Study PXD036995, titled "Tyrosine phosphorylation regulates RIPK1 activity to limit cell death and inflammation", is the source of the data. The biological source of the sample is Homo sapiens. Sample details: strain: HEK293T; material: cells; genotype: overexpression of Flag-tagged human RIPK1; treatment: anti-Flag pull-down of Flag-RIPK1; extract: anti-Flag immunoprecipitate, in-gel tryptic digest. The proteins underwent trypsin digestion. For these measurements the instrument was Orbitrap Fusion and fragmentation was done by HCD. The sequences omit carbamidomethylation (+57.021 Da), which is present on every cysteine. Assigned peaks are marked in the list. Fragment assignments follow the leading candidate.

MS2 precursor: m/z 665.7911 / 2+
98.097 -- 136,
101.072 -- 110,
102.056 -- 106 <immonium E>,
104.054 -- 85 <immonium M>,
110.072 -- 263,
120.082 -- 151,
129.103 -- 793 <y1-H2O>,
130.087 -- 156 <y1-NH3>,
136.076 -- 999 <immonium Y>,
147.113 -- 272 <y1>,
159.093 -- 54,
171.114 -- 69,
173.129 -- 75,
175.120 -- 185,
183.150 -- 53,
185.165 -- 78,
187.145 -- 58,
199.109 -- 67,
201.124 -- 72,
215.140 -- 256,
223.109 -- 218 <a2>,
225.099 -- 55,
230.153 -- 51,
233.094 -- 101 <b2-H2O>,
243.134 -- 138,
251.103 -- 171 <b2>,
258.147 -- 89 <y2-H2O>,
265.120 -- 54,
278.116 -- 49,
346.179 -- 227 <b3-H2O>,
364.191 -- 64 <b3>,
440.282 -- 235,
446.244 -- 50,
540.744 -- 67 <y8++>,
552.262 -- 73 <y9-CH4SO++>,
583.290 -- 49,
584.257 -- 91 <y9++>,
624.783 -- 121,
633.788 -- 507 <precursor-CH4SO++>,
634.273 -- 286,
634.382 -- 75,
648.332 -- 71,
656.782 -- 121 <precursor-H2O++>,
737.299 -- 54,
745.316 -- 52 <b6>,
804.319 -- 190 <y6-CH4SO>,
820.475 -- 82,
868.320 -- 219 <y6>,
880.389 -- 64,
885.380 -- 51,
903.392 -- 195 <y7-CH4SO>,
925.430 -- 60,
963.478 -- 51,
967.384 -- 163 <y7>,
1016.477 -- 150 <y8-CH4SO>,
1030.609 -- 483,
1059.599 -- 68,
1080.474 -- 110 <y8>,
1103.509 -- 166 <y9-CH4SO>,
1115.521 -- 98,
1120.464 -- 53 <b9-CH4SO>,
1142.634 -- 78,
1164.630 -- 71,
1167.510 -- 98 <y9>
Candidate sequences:
1) YSLVMEYM[+15.9949]EK, carrying a sodium ion in place of a proton (+21.982 Da) at an undetermined site | 0.50
2) YSLVM[+15.9949]EYMEK with a sodium ion in place of a proton (+21.982 Da); the site is not settled | 0.40
From protein: Receptor-interacting serine/threonine-protein kinase 1 (RIPK1, Q13546)
Position in protein: 88-97
Neutral mass: 1329.568 Da